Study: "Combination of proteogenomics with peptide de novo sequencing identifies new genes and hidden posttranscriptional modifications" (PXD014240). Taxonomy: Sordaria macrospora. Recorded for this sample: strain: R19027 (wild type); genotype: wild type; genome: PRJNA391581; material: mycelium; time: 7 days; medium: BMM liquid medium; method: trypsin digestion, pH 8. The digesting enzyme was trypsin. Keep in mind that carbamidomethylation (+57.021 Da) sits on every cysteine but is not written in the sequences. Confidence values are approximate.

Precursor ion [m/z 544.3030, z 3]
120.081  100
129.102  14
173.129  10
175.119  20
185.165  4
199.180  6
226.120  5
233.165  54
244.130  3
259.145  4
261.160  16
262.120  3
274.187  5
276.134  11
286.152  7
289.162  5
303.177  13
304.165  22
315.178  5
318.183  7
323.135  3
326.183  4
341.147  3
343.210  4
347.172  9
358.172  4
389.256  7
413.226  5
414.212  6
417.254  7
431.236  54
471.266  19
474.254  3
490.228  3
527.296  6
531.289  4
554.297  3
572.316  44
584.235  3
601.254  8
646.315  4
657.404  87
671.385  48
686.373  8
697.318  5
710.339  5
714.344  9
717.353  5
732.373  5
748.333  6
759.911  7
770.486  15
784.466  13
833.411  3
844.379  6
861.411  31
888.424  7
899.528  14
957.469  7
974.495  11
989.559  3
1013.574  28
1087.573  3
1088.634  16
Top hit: LFNDKNELLLQQR
Estimated confidence: 99%
Mods: none
Error: +2.0 ppm
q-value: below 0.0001
Neutral mass: 1629.887 Da
Ion assignments:
y1: 175.119
y2: 303.177
y3: 431.236
y5: 657.404
y6: 770.486
y7: 899.528
y8: 1013.574
b2: 261.160
b4: 490.228
b6: 732.373
b7: 861.411
b8: 974.495
b9: 1087.573
y2-NH3: 286.152
y3-H2O: 413.226
y3-NH3: 414.212
y4-NH3: 527.296
b3-NH3: 358.172
b7-NH3: 844.379
b8-NH3: 957.469
a2: 233.165
a7: 833.411
internal DK: 244.130
internal FN: 262.120
imm. F: 120.081